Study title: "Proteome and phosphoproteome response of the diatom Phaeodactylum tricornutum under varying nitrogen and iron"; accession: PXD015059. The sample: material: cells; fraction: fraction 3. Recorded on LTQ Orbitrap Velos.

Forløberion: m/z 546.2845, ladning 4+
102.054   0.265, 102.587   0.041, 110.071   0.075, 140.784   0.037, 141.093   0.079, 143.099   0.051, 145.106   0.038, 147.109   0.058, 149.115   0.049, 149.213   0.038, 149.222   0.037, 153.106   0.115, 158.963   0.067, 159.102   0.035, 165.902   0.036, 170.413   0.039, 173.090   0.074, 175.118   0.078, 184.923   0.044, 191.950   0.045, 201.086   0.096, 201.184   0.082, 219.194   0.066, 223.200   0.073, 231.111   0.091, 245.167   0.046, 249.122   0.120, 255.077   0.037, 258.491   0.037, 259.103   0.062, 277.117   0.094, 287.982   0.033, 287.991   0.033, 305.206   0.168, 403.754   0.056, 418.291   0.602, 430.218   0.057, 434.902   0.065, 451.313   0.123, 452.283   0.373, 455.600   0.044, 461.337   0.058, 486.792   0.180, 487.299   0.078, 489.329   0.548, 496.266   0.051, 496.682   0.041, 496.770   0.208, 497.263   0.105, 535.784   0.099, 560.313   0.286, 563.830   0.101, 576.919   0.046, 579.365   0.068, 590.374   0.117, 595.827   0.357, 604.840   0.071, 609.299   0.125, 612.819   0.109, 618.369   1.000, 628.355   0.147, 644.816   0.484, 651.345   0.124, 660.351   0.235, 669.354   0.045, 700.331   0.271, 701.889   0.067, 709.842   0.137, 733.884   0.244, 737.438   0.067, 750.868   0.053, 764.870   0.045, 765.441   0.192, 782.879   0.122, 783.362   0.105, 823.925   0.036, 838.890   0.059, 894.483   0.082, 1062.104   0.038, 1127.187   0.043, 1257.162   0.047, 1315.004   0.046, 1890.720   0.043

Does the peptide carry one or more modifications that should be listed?
Yes. To be listed: an iTRAQ 8-plex tag on the N-terminus, oxidation on M7, phosphorylation on S8 and an iTRAQ 8-plex tag on K13.

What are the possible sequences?
[+304.2054]-LAEFEAM[+15.9949]S[+79.9663]PARQK[+304.2054] - 0.99

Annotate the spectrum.
618.37: b3
418.29: b1
489.33: b2
644.82: y8++
452.28: y5++
595.83: y8-H3PO4++
560.31: y7-H3PO4++
700.33: y9-H2O++
102.05: immonium E
733.88: y10-H3PO4++
660.35: y9-H3PO4++
765.44: b4
486.79: y6-H3PO4++
305.21: intact tag
609.30: y7++
451.31: y1
782.88: y10++
249.12: EF-CO internal
590.37: a3
612.82: y8-CH4SO++
535.78: y6++
201.09: AE internal
277.12: EF internal
894.48: b5
487.30: y6-H3PO4++ 13C
173.09: AE-CO internal
579.37: y2
737.44: a4
259.10: EF-H2O internal
838.89: y11-NH3++
461.34: a2
430.22: y8+++
403.75: y4++
750.87: y10-CH4SO++